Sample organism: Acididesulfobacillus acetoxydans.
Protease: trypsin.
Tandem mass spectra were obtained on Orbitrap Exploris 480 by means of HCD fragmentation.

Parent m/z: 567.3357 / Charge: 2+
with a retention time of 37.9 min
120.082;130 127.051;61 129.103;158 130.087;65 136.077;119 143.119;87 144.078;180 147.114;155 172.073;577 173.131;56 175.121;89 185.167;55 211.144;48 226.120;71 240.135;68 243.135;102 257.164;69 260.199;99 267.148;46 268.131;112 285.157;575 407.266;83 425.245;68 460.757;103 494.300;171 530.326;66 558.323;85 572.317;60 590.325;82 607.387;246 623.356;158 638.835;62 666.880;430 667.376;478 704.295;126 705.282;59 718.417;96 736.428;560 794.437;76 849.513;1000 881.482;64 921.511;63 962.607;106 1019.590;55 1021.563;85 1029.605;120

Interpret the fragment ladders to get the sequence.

Neutral mass 1132.657 Da (precursor m/z 567.3357, 2+).

y-ion ladder, read starting at the C-terminus, from H2O plus a proton (19.018):
y1 147.114: +128.096 = K
y2 260.199: +113.085 = L/I
y3 407.266: +147.067 = F
y4 494.300: +87.034 = S
y5 607.387: +113.087 = L/I
y6 736.428: +129.041 = E
y7 849.513: +113.085 = L/I
y8 962.607: +113.094 = L/I
What is left from the last y ion to MH+: 171.06 = a gap that may be G + N (this step gives no order)

b ions, from the N-terminus, starting at a proton (1.007):
b2 172.073: +171.066 = a gap that may be G + N (this step gives no order)
b3 285.157: +113.084 = L/I

These singly charged ions give only part of the sequence: (171.066 Da)LLELSFLK. L stands for leucine or isoleucine, which have the same mass.

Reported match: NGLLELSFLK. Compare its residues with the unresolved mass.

- NG: calculated 171.064, observed 171.066
Whole peptide: calculated 1132.649 Da, measured 1132.657.

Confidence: 99%
What each peak is:
- 120.082: immonium F
- 129.103: y1-18
- 130.087: y1-17
- 144.078: a2
- 147.114: y1
- 172.073: b2
- 243.135: internal LE
- 257.164: a3
- 260.199: y2
- 267.148: b3-18
- 268.131: b3-17
- 285.157: b3
- 407.266: y3
- 494.300: y4
- 607.387: y5
- 718.417: y6-18
- 736.428: y6
- 849.513: y7
- 962.607: y8